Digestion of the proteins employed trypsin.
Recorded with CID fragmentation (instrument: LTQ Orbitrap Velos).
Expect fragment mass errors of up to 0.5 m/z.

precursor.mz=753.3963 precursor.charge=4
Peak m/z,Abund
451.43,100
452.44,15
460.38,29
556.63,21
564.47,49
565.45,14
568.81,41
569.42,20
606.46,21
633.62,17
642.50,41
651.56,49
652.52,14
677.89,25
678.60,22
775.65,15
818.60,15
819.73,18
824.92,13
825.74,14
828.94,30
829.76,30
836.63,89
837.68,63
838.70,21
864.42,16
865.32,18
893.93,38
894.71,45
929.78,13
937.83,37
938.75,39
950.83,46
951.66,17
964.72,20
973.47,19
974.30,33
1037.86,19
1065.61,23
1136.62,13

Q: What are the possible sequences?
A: [+304.2054]-SVDETTQAM[+15.9949]AFDGIIFQGQSLK[+304.2054] - 99%

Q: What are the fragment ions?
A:
  451.43 y1
  452.44 y1+i
  556.63 y7^2
  564.47 y2
  565.45 y2+i
  606.46 b3
  651.56 y3
  652.52 y3+i
  818.60 y5-18 or b5-18
  836.63 y5
  893.93 b14^2
  950.83 b15^2
  964.72 y6
  1037.86 y16^2
  1065.61 b7
  1136.62 b8

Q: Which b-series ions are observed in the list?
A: b3, b7, b8, b14 and b15.

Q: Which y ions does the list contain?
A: y1, y2, y3, y5, y6, y7 and y16.

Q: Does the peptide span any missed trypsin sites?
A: Zero missed sites.